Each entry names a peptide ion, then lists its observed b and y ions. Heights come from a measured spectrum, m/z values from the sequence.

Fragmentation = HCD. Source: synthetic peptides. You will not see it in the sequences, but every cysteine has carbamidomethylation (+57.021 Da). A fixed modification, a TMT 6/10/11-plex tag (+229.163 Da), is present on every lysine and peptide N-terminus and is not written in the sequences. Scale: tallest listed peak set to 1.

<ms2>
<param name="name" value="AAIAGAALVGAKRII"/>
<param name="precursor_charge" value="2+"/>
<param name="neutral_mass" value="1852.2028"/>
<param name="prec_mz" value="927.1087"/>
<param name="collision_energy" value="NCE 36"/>
<mass>132.102 301.207 372.244 401.287 485.328 556.366 585.400 613.387 620.919 649.430 684.424 684.948 726.969 741.490 755.461 758.545 777.009 805.019 829.582 861.561 868.545 886.604 967.614 985.672 1098.756 1169.793 1240.830 1297.852 1368.889 1481.973 1553.010</mass>
<RelativeIntensity>0.10 0.41 0.84 0.04 1.00 0.59 0.04 0.24 0.03 0.04 0.26 0.04 0.04 0.06 0.22 0.03 0.09 0.29 0.03 0.19 0.18 0.22 0.12 0.13 0.09 0.13 0.06 0.25 0.31 0.09 0.10</RelativeIntensity>
<ann>"y1" "b1" "b2" "y3" "b3" "b4" "y9²⁺" "b5" "y10²⁺" "y11²⁺" "b6" "y12²⁺" "b12²⁺" "y13²⁺" "b7" "y4" "y14²⁺" "b13²⁺" "y5" "b14²⁺" "b8" "y6" "b9" "y7" "y8" "y9" "y10" "y11" "y12" "y13" "y14"</ann>
</ms2>

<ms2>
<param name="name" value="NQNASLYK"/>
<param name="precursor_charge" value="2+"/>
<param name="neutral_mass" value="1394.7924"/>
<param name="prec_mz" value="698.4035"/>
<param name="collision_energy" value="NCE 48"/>
<mass>344.213 376.276 472.272 539.339 586.315 652.423 657.352 739.455 744.384 810.492</mass>
<RelativeIntensity>1.00 0.74 0.54 0.56 0.76 0.15 0.40 0.19 0.45 0.09</RelativeIntensity>
<ann>"b1" "y1" "b2" "y2" "b3" "y3" "b4" "y4" "b5" "y5"</ann>
</ms2>

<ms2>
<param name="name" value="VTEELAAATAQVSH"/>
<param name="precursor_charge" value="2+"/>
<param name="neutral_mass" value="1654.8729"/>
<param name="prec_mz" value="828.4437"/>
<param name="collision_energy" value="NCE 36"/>
<mass>156.077 243.109 329.239 342.177 430.286 470.236 541.273 559.329 642.321 688.371 713.358 784.395 801.456 872.493 943.530 1014.567 1115.615 1186.652 1314.710 1413.779</mass>
<RelativeIntensity>1.00 0.83 0.19 0.19 0.09 0.04 0.06 0.16 0.04 0.58 0.02 0.02 0.61 0.77 0.60 0.40 0.17 0.05 0.09 0.02</RelativeIntensity>
<ann>"y1" "y2" "b1" "y3" "b2" "y4" "y5" "b3" "y6" "b4" "y7" "y8" "b5" "b6" "b7" "b8" "b9" "b10" "b11" "b12"</ann>
</ms2>

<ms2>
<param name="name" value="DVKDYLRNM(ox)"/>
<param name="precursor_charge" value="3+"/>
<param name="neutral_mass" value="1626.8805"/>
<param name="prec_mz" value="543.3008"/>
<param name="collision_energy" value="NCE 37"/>
<mass>166.053 280.096 345.197 401.265 444.266 458.779 540.310 592.818 596.853 642.353 674.903 712.345 731.925</mass>
<RelativeIntensity>0.05 0.03 0.17 0.08 0.04 1.00 0.58 0.01 0.35 0.06 0.04 0.09 0.02</RelativeIntensity>
<ann>"y1" "y2" "b1" "b3²⁺" "b2" "b4²⁺" "b5²⁺" "y7²⁺" "b6²⁺" "y8²⁺" "b7²⁺" "y5" "b8²⁺"</ann>
</ms2>

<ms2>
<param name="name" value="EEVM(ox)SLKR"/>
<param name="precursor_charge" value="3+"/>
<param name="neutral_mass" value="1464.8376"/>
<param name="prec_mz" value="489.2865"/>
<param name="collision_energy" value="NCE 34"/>
<mass>175.119 266.692 323.234 359.213 366.750 440.268 488.255 532.377 554.323 587.324 646.370 734.359 821.391</mass>
<RelativeIntensity>0.78 0.08 0.29 0.21 0.29 0.06 1.00 0.03 0.16 0.70 0.37 0.08 0.10</RelativeIntensity>
<ann>"y1" "y2²⁺" "y3²⁺" "b1" "y4²⁺" "y5²⁺" "b2" "y2" "y7²⁺" "b3" "b7²⁺" "b4" "b5"</ann>
</ms2>